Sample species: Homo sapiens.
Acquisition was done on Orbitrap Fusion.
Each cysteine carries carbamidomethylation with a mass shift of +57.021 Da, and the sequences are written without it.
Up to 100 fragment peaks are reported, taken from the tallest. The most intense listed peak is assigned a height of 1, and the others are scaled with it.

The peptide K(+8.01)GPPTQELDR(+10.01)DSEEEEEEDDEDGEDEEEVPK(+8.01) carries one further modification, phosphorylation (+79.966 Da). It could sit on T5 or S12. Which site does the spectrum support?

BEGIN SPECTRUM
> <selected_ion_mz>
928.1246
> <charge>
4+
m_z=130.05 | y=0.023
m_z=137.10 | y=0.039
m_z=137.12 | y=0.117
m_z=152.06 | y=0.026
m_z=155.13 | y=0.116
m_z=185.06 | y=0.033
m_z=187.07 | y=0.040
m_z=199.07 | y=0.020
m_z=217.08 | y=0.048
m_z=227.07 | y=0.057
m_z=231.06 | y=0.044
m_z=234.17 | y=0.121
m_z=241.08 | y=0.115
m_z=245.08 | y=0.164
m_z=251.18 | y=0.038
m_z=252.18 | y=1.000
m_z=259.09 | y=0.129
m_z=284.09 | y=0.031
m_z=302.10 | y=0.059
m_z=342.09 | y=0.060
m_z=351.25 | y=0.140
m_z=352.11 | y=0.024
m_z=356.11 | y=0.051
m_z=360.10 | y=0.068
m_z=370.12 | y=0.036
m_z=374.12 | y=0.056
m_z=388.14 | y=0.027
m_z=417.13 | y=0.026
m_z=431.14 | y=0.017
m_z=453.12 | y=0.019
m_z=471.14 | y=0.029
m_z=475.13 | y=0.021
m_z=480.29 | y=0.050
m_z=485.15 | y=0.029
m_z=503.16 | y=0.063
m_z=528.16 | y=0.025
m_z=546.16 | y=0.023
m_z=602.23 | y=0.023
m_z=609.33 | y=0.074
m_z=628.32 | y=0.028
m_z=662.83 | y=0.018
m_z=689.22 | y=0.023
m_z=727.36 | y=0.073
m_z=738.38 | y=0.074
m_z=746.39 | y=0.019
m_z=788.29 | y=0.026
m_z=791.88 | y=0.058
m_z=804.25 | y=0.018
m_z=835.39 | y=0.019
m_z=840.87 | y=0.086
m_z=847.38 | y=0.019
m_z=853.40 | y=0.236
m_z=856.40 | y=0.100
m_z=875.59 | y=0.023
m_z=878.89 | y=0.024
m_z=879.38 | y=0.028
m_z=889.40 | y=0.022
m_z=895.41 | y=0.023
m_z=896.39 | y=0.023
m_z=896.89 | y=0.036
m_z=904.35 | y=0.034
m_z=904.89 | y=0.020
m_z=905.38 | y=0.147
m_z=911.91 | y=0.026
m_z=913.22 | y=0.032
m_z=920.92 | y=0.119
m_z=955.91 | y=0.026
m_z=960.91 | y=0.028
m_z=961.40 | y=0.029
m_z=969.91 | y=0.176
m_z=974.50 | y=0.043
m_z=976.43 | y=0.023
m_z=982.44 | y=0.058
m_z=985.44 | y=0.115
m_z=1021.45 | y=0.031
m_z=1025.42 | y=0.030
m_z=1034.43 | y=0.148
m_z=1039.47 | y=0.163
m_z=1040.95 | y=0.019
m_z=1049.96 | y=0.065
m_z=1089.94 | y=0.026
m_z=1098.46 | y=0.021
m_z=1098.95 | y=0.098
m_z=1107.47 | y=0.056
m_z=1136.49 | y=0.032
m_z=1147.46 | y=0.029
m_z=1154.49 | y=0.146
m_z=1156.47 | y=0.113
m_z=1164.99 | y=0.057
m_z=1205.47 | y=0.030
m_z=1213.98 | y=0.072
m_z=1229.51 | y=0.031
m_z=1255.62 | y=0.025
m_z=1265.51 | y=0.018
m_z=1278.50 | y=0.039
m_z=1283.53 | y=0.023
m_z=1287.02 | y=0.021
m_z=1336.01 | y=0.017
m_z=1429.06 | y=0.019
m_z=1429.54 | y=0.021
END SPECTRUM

Localized to S12: K(+8.01)GPPTQELDR(+10.01)DS(+79.97)EEEEEEDDEDGEDEEEVPK(+8.01). The fragment evidence, b(11)++ at 628.32, b(7) at 746.39 and b(9) at 974.50, agrees with S12 but not with T5.

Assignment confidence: confident
Assignments: 252.18: y(2), 853.40: y(7), 969.91: b(16)++, 245.08: int ED, 1039.47: y(9), 1034.43: b(17)++, 905.38: b(15)++, 1154.49: y(10), 351.25: y(3), 259.09: int EE, 234.17: y(2)-H2O, 920.92: b(16)-H3PO4++, 137.12: y(1)-H2O, 155.13: y(1), 241.08: int EE-H2O, 985.44: b(17)-H3PO4++, 1156.47: b(19)++, 856.40: b(15)-H3PO4++, 1098.95: b(18)++, 840.87: b(14)++, 738.38: y(6), 609.33: y(5), 727.36: b(13)-H3PO4++, 1213.98: b(20)++, 360.10: int EDD, 1049.96: b(18)-H3PO4++, 503.16: int EEED, 342.09: int EDD-H2O, 302.10: int EDG, 982.44: y(8), 791.88: b(14)-H3PO4++, 1164.99: b(20)-H3PO4++, 227.07: int ED-H2O, 1107.47: b(19)-H3PO4++, 374.12: int EED, 356.11: int EED-H2O, 480.29: y(4), 217.08: int ED-CO, 231.06: int DD, 974.50: b(9), 187.07: int GE, 1278.50: b(21)++, 370.12: int EEE-H2O, 1136.49: y(10)-H2O, 284.09: int EDG-H2O, 1021.45: y(9)-H2O, 1229.51: b(21)-H3PO4++, 1205.47: b(20)-NH3++, 1025.42: b(17)-H2O++, 961.40: b(16)-NH3++, 1147.46: b(19)-H2O++, 628.32: b(11)++, 960.91: b(16)-H2O++, 388.14: int EEE, 1089.94: b(18)-H2O++, 417.13: int DEDG, 1283.53: y(11), 1287.02: b(22)-H3PO4++, 1429.54: b(24)++ isotope, 475.13: int DDED, 746.39: b(7), 835.39: y(7)-H2O, 1429.06: b(24)++, 662.83: b(12)-H3PO4++, 431.14: int EDGE, 1336.01: b(22)++